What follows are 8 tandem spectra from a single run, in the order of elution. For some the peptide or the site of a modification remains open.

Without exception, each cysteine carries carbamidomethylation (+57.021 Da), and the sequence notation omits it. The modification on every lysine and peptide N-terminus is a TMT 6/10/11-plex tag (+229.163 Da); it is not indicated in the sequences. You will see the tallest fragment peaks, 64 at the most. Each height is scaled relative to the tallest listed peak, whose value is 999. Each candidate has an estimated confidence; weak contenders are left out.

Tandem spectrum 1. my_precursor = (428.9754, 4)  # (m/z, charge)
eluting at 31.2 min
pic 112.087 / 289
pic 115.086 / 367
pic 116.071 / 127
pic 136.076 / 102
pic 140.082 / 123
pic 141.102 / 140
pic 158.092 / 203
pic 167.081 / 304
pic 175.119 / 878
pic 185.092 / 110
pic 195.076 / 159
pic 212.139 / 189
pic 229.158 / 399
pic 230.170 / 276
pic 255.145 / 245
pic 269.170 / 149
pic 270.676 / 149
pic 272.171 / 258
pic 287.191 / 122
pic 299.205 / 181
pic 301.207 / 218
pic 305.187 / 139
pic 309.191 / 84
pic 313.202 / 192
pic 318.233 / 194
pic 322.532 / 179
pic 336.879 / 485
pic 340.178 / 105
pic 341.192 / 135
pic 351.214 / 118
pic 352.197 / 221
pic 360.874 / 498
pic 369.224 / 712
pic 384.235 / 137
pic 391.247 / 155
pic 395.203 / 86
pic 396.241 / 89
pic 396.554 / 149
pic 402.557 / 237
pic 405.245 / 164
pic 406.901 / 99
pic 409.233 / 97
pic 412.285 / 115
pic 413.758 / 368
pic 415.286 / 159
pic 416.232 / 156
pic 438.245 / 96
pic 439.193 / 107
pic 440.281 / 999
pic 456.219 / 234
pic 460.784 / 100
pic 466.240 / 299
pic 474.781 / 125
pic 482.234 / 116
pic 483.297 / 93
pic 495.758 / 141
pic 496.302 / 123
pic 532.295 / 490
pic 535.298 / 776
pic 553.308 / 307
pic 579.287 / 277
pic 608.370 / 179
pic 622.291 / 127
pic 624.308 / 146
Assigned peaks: y1 (175.119), y2 (272.171), y3 (369.224), b1 (301.207), b2^2 (229.158), b4^2 (313.202), b6^2 (405.245), b7^2 (483.297), b7^3 (322.532), b8^3 (360.874), y1-NH3 (158.092), y2-NH3 (255.145), y3-H2O (351.214), y3-NH3 (352.197), y4-H3PO4 (438.245), y5-H3PO4 (535.298), y9-H3PO4^2 (495.758), b2-NH3 (440.281), b3-NH3^2 (269.170), b4-NH3 (608.370), b6-H2O^2 (396.241), b7-NH3^2 (474.781), b8-NH3^2 (532.295), int. PS-H2O (167.081), int. PS (185.092), int. PSR (341.192), int. PSRD (456.219), int. PAPSRD (624.308), imm. R-NH3 (112.087), intact tag (230.170)
Best hit: ARPAPSRDPS[Phospho]PPR
Chance of being right: 95%
Close rivals: none in contention
Elemental formula: C67[13C]4H119N23[15N]O23P | Precursor error: +0.2 ppm | Intensity explained: 60% | Bond coverage: 9 of 12 | Protein's organism: Homo sapiens | Residues the ladder does not order: P3-A4, P5-S6, P9-S10

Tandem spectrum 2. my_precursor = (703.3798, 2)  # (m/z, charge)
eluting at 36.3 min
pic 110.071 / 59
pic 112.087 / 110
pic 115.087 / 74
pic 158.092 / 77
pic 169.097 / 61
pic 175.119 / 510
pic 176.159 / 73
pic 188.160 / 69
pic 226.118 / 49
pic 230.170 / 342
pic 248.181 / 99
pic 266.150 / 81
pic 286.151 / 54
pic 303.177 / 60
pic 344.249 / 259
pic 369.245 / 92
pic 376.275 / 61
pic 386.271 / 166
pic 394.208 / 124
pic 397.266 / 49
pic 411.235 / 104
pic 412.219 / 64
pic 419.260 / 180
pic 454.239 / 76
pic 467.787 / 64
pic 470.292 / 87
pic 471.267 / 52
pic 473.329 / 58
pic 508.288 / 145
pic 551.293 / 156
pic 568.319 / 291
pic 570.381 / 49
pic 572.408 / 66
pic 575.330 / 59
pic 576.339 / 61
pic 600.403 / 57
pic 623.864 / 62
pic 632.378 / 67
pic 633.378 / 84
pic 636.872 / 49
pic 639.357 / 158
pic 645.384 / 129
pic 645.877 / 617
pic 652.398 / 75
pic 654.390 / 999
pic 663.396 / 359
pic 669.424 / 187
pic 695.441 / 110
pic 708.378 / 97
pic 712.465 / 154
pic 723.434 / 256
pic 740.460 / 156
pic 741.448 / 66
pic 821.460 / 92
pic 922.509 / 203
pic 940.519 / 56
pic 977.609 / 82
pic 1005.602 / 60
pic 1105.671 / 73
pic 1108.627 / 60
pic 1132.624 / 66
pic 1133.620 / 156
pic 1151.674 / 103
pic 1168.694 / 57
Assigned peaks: y1 (175.119), y2 (303.177), y4 (471.267), y5 (568.319), y6 (639.357), b1 (386.271), b3 (600.403), y1-NH3 (158.092), y2-NH3 (286.151), y4-NH3 (454.239), y5-NH3 (551.293), y7-H3PO4 (708.378), y8-H3PO4 (821.460), y8-H3PO4^2 (411.235), y9-H3PO4 (922.509), b2-NH3 (470.292), b4-H3PO4 (669.424), b5-H3PO4 (740.460), b6-H3PO4^2 (419.260), b7-H3PO4^2 (467.787), b8-H3PO4 (1005.602), a3 (572.408), precursor-H3PO4^2 (654.390), int. AP (169.097), int. APP (266.150), int. PPAQ (394.208), imm. R-NH3 (112.087), intact tag (230.170)
Best hit: RTLS[Phospho]APPAQR
Chance of being right: 99%
Close rivals: none in contention
Elemental formula: C54[13C]4H102N18[15N]O19P | Precursor error: +0.6 ppm | Intensity explained: 54% | Bond coverage: 7 of 9 | Protein's organism: Homo sapiens | Residues the ladder does not order: T2-L3, P7-A8

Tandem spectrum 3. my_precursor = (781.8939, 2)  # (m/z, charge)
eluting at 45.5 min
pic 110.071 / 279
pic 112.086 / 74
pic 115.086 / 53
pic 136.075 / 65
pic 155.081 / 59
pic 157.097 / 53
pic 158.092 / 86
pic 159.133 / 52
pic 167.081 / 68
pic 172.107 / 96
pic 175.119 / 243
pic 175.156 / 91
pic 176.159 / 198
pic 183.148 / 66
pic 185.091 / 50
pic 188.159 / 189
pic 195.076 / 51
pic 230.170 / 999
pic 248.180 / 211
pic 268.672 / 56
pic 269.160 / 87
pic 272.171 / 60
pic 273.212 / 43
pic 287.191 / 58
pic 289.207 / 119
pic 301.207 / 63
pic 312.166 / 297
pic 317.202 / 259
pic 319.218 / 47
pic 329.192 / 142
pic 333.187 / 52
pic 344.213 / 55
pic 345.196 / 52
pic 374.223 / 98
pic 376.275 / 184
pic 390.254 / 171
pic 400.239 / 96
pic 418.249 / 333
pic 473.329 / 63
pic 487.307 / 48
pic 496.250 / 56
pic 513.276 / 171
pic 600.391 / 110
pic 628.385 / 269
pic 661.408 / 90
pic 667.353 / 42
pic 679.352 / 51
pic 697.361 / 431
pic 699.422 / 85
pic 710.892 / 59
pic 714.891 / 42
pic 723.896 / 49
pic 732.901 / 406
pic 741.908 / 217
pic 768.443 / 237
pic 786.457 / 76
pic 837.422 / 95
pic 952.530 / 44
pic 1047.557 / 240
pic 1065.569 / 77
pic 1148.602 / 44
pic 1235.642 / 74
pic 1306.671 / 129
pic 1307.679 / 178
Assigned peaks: y1 (175.119), y3 (329.192), y5 (513.276), y7 (697.361), b1 (317.202), b2 (418.249), b4 (628.385), b5 (699.422), y1-NH3 (158.092), y3-NH3 (312.166), y5-NH3 (496.250), y7-H2O (679.352), y9-H3PO4 (837.422), y11-H3PO4 (1047.557), y12-H3PO4 (1148.602), b2-H2O (400.239), b6-H3PO4 (768.443), b8-H3PO4 (952.530), a1 (289.207), a2 (390.254), a3 (487.307), a4 (600.391), precursor-H3PO4^2 (732.901), int. PG (155.081), int. PS-CO (157.097), int. PS-H2O (167.081), int. PS (185.091), imm. R-NH3 (112.086), intact tag (230.170)
Best hit: STPLAS[Phospho]PSPSPGR
Chance of being right: 80%
Close rivals: STPLASPS[Phospho]PSPGR, 15%
These differ only in where the modification sits.
Protein's organism: Homo sapiens

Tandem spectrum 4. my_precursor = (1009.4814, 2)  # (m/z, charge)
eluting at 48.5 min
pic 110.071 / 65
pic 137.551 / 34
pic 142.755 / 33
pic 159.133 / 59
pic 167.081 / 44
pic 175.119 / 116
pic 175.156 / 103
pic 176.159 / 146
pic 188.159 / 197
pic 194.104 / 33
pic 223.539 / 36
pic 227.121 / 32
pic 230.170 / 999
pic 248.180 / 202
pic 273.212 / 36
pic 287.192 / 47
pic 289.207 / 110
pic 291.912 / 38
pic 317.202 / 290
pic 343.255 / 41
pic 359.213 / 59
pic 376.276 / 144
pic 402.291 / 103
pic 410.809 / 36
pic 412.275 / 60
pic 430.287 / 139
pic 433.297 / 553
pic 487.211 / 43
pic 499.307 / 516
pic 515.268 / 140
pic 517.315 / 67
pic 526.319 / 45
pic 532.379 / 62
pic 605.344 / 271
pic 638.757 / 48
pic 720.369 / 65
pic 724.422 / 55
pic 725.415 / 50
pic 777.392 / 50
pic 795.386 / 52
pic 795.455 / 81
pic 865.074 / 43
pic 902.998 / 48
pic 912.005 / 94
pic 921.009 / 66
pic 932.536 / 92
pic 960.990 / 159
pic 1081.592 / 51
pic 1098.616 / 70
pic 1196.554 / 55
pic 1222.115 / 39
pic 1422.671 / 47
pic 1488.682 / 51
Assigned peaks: y1 (376.276), y2 (433.297), y4 (605.344), y5 (720.369), y6 (777.392), y11 (1196.554), b1 (317.202), b2 (430.287), b2-H2O (412.275), b3-H3PO4 (499.307), b6-H3PO4 (724.422), b7-H3PO4 (795.455), a1 (289.207), a2 (402.291), intact tag (230.170)
Best hit: SLS[Phospho]PGAASSSSGDGDGK
Chance of being right: 99%
Close rivals: none in contention
Elemental formula: C73[13C]8H135N20[15N]2O35P | Precursor error: +3.7 ppm | Intensity explained: 57% | Bond coverage: 8 of 16 | Protein's organism: Homo sapiens | Residues the ladder does not order: S3-A6, A7-S11, G14-D15

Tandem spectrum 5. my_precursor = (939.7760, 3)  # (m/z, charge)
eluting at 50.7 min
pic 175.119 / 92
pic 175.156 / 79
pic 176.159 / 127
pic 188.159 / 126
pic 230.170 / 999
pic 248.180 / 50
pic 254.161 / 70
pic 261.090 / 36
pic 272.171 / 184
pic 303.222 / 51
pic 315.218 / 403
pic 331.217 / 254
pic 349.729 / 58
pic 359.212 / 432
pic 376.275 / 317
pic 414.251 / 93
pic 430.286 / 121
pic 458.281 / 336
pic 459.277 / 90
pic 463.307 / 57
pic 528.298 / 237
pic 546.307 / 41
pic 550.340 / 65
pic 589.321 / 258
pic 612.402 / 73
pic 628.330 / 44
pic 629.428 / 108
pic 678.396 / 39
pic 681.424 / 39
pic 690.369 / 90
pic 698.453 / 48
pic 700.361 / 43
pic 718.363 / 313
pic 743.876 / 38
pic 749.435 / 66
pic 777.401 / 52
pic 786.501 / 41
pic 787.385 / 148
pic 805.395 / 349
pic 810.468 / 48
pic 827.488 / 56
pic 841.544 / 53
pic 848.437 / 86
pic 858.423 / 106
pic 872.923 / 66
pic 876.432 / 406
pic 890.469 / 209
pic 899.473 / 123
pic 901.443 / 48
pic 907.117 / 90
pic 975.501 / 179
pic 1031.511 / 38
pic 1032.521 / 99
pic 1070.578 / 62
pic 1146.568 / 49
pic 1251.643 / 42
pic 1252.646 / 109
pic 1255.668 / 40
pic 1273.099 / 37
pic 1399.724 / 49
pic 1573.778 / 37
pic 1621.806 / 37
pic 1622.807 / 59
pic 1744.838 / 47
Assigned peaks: y1 (376.275), y3 (629.428), y3^2 (315.218), b1 (359.212), b2 (458.281), b3 (589.321), b4 (718.363), b5 (805.395), b6 (876.432), b7 (975.501), b8 (1032.521), b9 (1146.568), y3-NH3 (612.402), y4-H3PO4 (698.453), y4-H3PO4^2 (349.729), y5-H3PO4 (827.488), y5-H3PO4^2 (414.251), y7-H3PO4 (1070.578), y9-H3PO4 (1255.668), y9-H3PO4^2 (628.330), y12-H3PO4^2 (743.876), y13-H3PO4 (1573.778), y15-H3PO4 (1744.838), y15-H3PO4^2 (872.923), b5-H2O (787.385), b6-H2O (858.423), a1 (331.217), a2 (430.286), a4 (690.369), a5 (777.401), a6 (848.437), precursor-H3PO4^3 (907.117), int. PR (254.161), int. ME (261.090), intact tag (230.170)
Best hit: EVMESAVGNSSGSGQNEES[Phospho]PRK
Chance of being right: 99%
Close rivals: none in contention
Elemental formula: C105[13C]8H188N31[15N]2O46PS | Precursor error: +0.3 ppm | Intensity explained: 72% | Bond coverage: 11 of 21 | Protein's organism: Homo sapiens | Residues the ladder does not order: S10-S19, P20-R21

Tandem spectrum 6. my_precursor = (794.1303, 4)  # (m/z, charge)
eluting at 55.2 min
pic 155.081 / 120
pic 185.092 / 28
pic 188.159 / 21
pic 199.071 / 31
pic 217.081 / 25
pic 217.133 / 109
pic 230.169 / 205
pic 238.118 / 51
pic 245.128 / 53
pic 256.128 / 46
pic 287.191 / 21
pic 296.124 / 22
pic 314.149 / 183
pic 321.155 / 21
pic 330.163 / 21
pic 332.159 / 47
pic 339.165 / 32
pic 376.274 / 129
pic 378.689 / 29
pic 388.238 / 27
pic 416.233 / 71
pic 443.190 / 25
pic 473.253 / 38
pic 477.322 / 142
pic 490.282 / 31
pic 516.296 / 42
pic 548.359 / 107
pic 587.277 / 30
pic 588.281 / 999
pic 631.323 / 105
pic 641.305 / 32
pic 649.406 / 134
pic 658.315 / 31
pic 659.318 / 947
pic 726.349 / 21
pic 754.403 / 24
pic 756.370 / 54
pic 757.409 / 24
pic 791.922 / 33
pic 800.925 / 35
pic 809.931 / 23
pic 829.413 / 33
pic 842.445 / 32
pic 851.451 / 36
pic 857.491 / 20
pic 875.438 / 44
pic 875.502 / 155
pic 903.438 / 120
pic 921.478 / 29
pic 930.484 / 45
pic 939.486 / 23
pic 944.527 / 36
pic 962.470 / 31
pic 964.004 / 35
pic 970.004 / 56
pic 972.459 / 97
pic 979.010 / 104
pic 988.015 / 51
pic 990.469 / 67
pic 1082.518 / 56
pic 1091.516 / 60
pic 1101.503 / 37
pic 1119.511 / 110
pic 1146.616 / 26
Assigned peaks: y1 (376.274), y2 (477.322), y3 (548.359), y4 (649.406), y6 (875.502), b1 (287.191), b2 (416.233), b3 (473.253), b4 (588.281), b5 (659.318), b6 (756.370), b7 (903.438), b8 (990.469), b9 (1119.511), y6-H2O (857.491), y7-H3PO4 (944.527), y12-H3PO4^2 (757.409), y13-H3PO4^2 (800.925), y14-H3PO4^2 (851.451), y16-H3PO4^2 (930.484), y17-H3PO4^2 (979.010), b5-H2O (641.305), b8-H2O (972.459), b9-H2O (1101.503), a2 (388.238), a5 (631.323), a7 (875.438), a8 (962.470), a9 (1091.516), int. PG (155.081), int. PS (185.092), int. SE-H2O (199.071), int. SE (217.081), int. PF-CO (217.133), int. PGT-H2O (238.118), int. PF (245.128), int. PGT (256.128), int. PFS-H2O (314.149), int. PFS (332.159), intact tag (230.169)
Best hit: GEGDAPFSEPGTTSTQRPSS[Phospho]PETATK
Chance of being right: 45%
Close rivals: GEGDAPFSEPGTTST[Phospho]QRPSSPETATK, 35%; GEGDAPFSEPGTTS[Phospho]TQRPSSPETATK, 5%; GEGDAPFSEPGTTSTQRPS[Phospho]SPETATK, 5%
These differ only in where the modification sits.
Protein's organism: Homo sapiens

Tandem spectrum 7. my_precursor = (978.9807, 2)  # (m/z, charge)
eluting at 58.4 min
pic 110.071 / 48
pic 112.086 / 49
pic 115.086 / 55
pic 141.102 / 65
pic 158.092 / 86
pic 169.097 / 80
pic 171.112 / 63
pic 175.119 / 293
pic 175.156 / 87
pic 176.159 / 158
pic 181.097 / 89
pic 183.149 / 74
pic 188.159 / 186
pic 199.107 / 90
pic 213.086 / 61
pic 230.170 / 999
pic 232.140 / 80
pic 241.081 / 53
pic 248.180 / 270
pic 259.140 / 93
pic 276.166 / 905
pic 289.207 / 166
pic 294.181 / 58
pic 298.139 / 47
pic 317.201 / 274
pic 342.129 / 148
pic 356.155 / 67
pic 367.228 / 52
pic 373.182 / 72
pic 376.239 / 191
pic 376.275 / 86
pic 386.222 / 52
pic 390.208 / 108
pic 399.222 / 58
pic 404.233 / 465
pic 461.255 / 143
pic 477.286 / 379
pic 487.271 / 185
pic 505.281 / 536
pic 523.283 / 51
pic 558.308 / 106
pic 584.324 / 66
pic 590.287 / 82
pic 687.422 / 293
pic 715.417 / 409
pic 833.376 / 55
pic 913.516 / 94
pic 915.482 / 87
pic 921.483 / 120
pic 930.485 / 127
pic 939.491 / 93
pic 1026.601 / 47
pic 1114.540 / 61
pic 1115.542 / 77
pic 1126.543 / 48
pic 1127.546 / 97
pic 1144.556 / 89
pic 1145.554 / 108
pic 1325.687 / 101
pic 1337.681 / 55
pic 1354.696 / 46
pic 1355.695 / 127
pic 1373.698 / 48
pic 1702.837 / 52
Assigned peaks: y1 (175.119), y2 (276.166), y3 (390.208), y5 (590.287), b1 (317.201), b2 (404.233), b3 (505.281), b5 (715.417), b7 (913.516), b8 (1026.601), y1-NH3 (158.092), y2-NH3 (259.140), y3-NH3 (373.182), y8-H3PO4 (833.376), y11-H3PO4 (1144.556), y13-H3PO4 (1354.696), b2-H2O (386.222), b3-H2O (487.271), b4-H2O (584.324), a1 (289.207), a2 (376.239), a3 (477.286), a5 (687.422), int. TP-CO (171.112), int. TP-H2O (181.097), int. TP (199.107), int. STPL (399.222), imm. R-NH3 (112.086), intact tag (230.170), y11-H3PO4 isotope (1145.554)
Best hit: SSTPLPTIS[Phospho]SSAENTR
Chance of being right: 35%
Close rivals: SSTPLPTISSS[Phospho]AENTR, 35%; SSTPLPTISS[Phospho]SAENTR, 25%
These differ only in where the modification sits.
Protein's organism: Homo sapiens

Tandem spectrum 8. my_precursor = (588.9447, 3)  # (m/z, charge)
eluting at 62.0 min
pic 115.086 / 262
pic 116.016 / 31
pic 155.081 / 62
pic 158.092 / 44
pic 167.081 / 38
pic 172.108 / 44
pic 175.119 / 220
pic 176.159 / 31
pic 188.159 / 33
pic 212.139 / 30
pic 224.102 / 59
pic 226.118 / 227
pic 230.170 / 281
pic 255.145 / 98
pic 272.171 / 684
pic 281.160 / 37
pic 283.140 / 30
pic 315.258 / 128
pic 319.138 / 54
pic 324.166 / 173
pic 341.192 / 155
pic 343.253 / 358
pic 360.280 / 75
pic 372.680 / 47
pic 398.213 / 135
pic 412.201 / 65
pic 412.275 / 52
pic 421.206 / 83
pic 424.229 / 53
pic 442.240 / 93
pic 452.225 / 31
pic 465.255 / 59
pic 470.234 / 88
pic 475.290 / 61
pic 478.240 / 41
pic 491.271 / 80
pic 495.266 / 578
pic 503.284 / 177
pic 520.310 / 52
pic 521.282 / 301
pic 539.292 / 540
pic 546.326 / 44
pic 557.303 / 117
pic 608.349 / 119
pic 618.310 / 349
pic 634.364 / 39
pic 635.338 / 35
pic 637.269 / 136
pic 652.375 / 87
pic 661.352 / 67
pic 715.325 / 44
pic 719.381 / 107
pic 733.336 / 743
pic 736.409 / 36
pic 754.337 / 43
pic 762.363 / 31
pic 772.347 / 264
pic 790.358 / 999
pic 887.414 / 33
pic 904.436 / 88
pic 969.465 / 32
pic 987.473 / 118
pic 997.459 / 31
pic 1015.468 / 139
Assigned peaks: y1 (175.119), y2 (272.171), y5 (637.269), y5^2 (319.138), b1 (343.253), b2 (503.284), b3 (618.310), b4 (733.336), b5 (790.358), b6 (887.414), b7 (1015.468), y1-NH3 (158.092), y2-NH3 (255.145), y3-H3PO4 (341.192), y4-H3PO4 (442.240), y5-H3PO4 (539.292), y6-H3PO4 (652.375), b4-H2O (715.325), b5-H2O (772.347), b7-H2O (997.459), a1 (315.258), a2 (475.290), a5 (762.363), a7 (987.473), int. GP (155.081), int. PQ (226.118), int. GPQ (283.140), intact tag (230.170)
Best hit: LCDDGPQLPTS[Phospho]PR
Chance of being right: 98%
Close rivals: none in contention
Elemental formula: C68[13C]4H119N19[15N]O27PS | Precursor error: +0.4 ppm | Intensity explained: 66% | Bond coverage: 10 of 12 | Protein's organism: Homo sapiens | Residues the ladder does not order: P9-S11

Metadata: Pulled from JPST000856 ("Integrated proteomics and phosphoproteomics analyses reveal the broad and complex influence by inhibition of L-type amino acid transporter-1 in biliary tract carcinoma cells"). The biological source of the sample is Homo sapiens. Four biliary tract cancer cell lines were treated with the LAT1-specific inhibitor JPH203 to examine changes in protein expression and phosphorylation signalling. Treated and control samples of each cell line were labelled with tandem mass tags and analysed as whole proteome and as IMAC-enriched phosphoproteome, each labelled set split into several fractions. Experimental condition: strain: KKU-213; material: biliary tract cancer cells; extract: IMAC phosphopeptide enrichment. Digested with trypsin. The mass spectrometer used for acquisition was Q Exactive.